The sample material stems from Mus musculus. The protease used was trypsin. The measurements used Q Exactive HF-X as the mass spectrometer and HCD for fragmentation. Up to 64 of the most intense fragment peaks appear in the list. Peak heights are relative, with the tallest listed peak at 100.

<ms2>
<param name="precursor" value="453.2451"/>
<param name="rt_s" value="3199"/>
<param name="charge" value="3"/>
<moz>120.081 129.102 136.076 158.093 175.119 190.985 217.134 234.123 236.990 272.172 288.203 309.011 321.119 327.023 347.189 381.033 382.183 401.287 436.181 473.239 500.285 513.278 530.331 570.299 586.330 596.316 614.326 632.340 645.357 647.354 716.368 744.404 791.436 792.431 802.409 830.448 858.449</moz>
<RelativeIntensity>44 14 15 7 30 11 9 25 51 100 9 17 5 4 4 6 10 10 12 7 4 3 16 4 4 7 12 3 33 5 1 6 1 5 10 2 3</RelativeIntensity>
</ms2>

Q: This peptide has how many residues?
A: It contains 11 residues.

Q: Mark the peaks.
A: 120.081 = F immonium; 158.093 = y1-NH3; 175.119 = y1; 272.172 = y2; 347.189 = b6-H2O^2; 382.183 = b3-H2O; 473.239 = int. PFLD; 500.285 = y4; 513.278 = b4; 586.330 = a5; 596.316 = b5-H2O; 614.326 = b5; 647.354 = y5; 744.404 = y6; 830.448 = a7; 858.449 = b7

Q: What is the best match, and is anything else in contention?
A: ENRLTPFLDPR
Probability: 0.99

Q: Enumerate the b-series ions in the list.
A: b4, b5 and b7.